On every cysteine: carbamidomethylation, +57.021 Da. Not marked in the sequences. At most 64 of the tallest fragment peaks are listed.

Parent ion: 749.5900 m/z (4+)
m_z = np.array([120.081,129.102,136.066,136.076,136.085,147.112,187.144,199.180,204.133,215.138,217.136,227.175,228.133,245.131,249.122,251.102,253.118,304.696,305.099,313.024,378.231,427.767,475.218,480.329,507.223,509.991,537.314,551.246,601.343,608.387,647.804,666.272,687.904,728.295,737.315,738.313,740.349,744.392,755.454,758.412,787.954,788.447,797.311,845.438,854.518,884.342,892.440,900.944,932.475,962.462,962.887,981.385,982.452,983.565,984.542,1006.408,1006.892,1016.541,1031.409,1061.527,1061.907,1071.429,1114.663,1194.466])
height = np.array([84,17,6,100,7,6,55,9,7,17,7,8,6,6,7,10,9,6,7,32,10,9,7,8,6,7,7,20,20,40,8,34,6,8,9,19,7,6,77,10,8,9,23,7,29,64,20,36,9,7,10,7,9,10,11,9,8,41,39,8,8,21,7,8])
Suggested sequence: RPIIQFVESGDDKN(deam)SNYFSMDSMEGK [toss-up, 40%]; else RPIIQFVESGDDKNSN(deam)YFSMDSMEGK [long shot, 35%]; else RPIIQFVESGDDKNSNYFSMDSMEGK selected as M+1 [long shot, 20%]
Protein match: Tripartite motif-containing protein 29 (TRIM29, Q14134); Residues: 77-102; Observed mass: 2994.331 Da
Peaks accounted for under the best match: 120.081 immonium F, 129.102 y1-18, 136.076 immonium Y, 147.112 y1, 199.180 int II-28, 204.133 y2, 227.175 int II, 304.696 b5(2+), 378.231 b6(2+), 427.767 b7(2+), 480.329 b4, 551.246 y5, 608.387 b5, 666.272 y6, 755.454 b6, 797.311 y7, 854.518 b7, 884.342 y8, 892.440 b16-18(2+), 983.565 b8, 1006.892 y18(2+), 1031.409 y9, 1071.429 y19(2+), 1194.466 y10

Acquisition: Species of origin: Homo sapiens. The digestion used trypsin. Fragmentation type: HCD.